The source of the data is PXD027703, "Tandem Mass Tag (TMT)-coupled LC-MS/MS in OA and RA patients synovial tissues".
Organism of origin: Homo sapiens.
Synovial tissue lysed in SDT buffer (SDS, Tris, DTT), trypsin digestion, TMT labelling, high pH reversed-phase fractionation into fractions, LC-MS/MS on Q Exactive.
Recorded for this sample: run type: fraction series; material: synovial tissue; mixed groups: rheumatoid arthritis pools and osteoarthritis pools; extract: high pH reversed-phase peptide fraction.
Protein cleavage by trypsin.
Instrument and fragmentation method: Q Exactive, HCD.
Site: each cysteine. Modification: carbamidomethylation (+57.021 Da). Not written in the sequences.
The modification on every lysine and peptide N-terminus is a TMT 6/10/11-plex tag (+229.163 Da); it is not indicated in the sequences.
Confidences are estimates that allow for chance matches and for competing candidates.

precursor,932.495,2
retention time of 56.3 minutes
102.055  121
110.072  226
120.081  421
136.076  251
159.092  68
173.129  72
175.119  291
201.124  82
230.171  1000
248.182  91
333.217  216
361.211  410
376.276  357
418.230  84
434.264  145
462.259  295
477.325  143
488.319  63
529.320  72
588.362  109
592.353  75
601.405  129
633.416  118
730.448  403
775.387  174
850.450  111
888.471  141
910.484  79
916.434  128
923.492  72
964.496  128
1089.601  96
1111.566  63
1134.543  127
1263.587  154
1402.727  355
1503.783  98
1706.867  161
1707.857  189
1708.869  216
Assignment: MTPSELMDEIISIR
P(correct): 99%
Modified residues: only the fixed ones | Elemental formula: C77[13C]4H139N18[15N]O26S2 | Monoisotopic mass: 1862.9685 Da | Matched intensity: 59% | Bonds covered: 8 of 13 | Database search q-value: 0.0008 | From protein: Myoferlin (MYOF, Q9NZM1) | Residues: 251-264 | Cleavage: one end was not made by the enzyme | Order not fixed by the main ion series: P3-E5, M7-D8, I11-I13
Fragment ions: 102.055 is immonium E | 173.129 is IS-CO internal | 175.119 is y1 | 201.124 is IS internal | 230.171 is cleaved tag | 333.217 is a1 | 361.211 is b1 | 434.264 is a2 | 462.259 is b2 | 488.319 is y4 | 601.405 is y5 | 730.448 is y6 | 775.387 is b5 | 888.471 is b6 | 923.492 is p-H2O^2 | 1089.601 is y9 | 1134.543 is b8 | 1263.587 is b9 | 1402.727 is y12 | 1503.783 is y13